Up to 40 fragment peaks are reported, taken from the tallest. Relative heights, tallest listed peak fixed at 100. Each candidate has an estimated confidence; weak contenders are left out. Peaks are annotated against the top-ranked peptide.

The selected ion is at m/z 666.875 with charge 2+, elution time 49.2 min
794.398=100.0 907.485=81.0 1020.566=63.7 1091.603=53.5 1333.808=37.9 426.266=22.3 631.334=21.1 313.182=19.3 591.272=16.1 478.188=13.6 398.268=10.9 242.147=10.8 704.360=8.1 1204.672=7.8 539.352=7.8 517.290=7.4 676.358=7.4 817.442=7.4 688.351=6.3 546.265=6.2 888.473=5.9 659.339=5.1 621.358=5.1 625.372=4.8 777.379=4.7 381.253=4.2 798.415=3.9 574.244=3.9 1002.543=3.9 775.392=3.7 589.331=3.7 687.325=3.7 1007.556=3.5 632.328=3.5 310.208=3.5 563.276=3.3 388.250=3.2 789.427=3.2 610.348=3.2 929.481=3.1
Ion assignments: {"388.250": "y4+", "517.290": "y5+", "631.334": "y6+", "794.398": "y7+", "907.485": "y8+", "1020.566": "y9+", "1091.603": "y10+", "1204.672": "y11+", "242.147": "b3+", "313.182": "b4+", "426.266": "b5+", "539.352": "b6+", "777.379": "y7-NH3+", "1002.543": "y9-H2O+", "398.268": "a5+", "478.188": "int YNEA", "632.328": "y6+ isotope"}
Plausible peptides:
* GALALIYNEALKG | 99%
PTMs: none; Elemental formula: C61H101N15O18; Theoretical neutral mass: 1331.7449 Da; Intensity explained: 74%; Bonds covered: 8 of 12; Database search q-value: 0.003; Protein match: Protein S100-A6 (S100A6, P06703); Position in protein: 78-90; Residues the ladder does not order: G1-A2, A10-G13

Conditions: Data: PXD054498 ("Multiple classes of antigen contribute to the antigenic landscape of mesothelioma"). Organism: Homo sapiens. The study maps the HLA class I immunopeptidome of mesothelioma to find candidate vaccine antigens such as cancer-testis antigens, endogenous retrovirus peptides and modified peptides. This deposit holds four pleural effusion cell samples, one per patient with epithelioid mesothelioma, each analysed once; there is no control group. Recorded for this sample: material: pleural effusion cells; clinical group: epithelioid malignant pleural mesothelioma; extract: HLA class I peptides (W6/32 immunoprecipitation). No enzymatic digestion preceded the measurement of these peptides. Instrument for these spectra: Bruker Daltonics timsTOF series.